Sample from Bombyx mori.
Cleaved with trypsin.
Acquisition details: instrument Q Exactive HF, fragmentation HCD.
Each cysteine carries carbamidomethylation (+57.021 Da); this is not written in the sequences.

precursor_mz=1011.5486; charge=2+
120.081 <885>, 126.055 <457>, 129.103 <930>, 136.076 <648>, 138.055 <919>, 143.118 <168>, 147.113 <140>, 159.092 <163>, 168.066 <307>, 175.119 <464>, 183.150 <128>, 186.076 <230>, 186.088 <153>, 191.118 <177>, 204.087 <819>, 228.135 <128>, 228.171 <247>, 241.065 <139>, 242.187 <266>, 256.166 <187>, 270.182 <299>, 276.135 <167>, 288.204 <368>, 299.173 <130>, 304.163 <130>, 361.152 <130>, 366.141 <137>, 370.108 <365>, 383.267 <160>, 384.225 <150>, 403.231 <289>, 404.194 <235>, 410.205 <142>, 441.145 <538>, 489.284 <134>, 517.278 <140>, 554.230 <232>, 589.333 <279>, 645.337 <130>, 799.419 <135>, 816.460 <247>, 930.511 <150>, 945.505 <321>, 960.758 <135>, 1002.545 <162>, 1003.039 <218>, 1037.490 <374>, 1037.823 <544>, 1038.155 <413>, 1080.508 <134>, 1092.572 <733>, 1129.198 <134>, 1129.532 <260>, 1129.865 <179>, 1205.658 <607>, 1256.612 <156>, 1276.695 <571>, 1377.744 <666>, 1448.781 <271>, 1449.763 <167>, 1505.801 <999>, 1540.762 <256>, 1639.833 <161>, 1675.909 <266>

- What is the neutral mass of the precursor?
  First m/z − 1.00728, then × 2: 2021.083 Da.

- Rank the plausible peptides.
  1. AFQGLGATALFENISVVER (prob. 99%)

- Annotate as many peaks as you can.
  y1	175.119
y2	304.163
y3	403.231
y5	589.333
y7	816.460
y8	945.505
y9	1092.572
y10	1205.658
y11	1276.695
y12	1377.744
y13	1448.781
y14	1505.801
y16	1675.909
b4	404.194
b5	517.278
b7	645.337
b10	930.511
b9-H2O	799.419
a2	191.118
a5	489.284
internal QG	186.088
internal NI	228.135
internal FQ	276.135
internal QGL	299.173
F immonium	120.081

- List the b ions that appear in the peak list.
  b4, b5, b7 and b10.

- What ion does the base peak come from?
  You are looking at y14 at m/z 1505.801, which corresponds to the last 14 residues (GATALFENISVVER), charge 1+.